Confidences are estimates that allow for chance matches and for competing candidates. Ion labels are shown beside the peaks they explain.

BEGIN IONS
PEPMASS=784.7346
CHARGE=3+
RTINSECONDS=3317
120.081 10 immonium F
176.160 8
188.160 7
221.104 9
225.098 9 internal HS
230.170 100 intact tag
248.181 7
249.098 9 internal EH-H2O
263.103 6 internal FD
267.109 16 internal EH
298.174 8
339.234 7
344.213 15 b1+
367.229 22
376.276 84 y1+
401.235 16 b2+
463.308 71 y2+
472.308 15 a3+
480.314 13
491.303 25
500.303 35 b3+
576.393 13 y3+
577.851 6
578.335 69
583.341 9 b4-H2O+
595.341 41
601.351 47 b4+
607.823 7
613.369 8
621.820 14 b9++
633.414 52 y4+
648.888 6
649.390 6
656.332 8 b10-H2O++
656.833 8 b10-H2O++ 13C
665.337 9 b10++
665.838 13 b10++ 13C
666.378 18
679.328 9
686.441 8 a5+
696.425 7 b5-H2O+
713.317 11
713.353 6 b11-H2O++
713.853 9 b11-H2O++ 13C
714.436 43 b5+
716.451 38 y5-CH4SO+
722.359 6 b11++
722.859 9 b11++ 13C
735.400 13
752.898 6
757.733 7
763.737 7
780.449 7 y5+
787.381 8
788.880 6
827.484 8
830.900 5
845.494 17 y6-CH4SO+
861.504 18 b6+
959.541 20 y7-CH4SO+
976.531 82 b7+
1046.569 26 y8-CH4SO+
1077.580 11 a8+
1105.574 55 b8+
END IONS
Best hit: [TMT6plex]-NGVTLFDEHSNEM[Oxidation]GISK[TMT6plex]
Confidence: very high
PTMs: a TMT 6/10/11-plex tag on the N-terminus, oxidation on M13 and a TMT 6/10/11-plex tag on K17 | Elemental formula: C95[13C]8H164N24[15N]2O34S | Calculated monoisotopic mass: 2351.1833 Da | Mass error: -0.6 ppm | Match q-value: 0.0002 | Protein match: Sideroflexin-1-3 (Sfxn1-3, Q9VN13) | Precursor neutral mass: 2351.182 Da | Order not fixed by the main ion series: none

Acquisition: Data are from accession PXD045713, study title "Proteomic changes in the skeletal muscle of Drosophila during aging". Source organism: Drosophila melanogaster. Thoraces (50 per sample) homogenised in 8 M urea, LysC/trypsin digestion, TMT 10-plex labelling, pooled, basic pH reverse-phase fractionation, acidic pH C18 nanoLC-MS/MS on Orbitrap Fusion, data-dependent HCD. The proteins underwent trypsin digestion. Recorded with HCD fragmentation (instrument: Orbitrap Fusion).